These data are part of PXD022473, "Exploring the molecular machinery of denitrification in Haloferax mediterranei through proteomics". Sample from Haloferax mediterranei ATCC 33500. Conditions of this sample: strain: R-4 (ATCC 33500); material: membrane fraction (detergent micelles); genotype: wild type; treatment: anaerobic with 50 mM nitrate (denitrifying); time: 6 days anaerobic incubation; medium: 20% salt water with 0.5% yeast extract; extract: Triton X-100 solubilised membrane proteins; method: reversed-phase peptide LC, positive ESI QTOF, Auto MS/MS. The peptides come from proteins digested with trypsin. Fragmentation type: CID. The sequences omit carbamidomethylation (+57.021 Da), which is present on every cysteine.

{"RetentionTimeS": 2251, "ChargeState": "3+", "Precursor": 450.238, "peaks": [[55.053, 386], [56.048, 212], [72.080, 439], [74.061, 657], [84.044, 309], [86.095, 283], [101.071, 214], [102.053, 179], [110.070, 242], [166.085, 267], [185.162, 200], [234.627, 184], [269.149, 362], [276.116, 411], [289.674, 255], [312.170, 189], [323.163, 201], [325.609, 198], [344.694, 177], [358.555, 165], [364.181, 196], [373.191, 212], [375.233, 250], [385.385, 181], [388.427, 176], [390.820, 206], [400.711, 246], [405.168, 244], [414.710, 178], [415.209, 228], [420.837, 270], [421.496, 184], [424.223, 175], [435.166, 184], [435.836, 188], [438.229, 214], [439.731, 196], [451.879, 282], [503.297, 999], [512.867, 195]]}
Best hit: VIHFM[Oxidation]TTQTVR
Posterior probability: 0.75
Other possibilities: none found
Measured neutral mass: 1347.692 Da
Annotated peaks:
375.233,y3+
503.297,y4+
373.191,b6++
364.181,b6-H2O++
414.710,b7-H2O++
185.162,a2+
72.080,Imm-V
74.061,Imm-T
84.044,Imm-Q-NH3
86.095,Imm-L/I
101.071,Imm-Q
110.070,Imm-H